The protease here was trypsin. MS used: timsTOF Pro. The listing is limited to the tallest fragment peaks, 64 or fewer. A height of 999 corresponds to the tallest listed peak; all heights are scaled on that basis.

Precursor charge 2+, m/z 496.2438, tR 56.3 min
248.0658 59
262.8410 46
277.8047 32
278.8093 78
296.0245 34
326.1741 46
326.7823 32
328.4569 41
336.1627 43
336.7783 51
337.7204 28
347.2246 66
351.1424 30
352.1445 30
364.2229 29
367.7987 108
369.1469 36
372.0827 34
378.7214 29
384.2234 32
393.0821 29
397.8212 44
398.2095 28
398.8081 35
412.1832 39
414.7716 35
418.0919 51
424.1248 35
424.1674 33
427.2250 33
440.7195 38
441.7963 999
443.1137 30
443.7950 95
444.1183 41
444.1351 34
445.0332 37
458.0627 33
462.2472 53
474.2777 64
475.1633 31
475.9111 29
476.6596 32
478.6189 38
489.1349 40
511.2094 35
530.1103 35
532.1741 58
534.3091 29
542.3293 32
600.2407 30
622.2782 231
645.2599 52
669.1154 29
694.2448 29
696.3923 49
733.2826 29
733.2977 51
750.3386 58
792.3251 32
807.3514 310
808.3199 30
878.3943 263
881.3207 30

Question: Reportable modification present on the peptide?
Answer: Yes, the peptide is modified: carbamidomethylation on C5.

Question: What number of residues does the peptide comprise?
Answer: Peptide length = 9 residues.

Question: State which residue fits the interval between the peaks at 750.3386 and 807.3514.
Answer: With a residue mass of 57.0215, glycine (G) matches the gap of 57.0128.

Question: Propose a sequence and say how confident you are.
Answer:
#1 LAGQC(cam)DLSK (prob. 0.99)

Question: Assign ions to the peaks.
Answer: [(347.2246, "y3"), (462.2472, "y4"), (622.2782, "y5"), (645.2599, "b6"), (733.2977, "y6-NH3"), (750.3386, "y6"), (807.3514, "y7"), (878.3943, "y8")]

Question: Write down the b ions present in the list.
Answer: b6.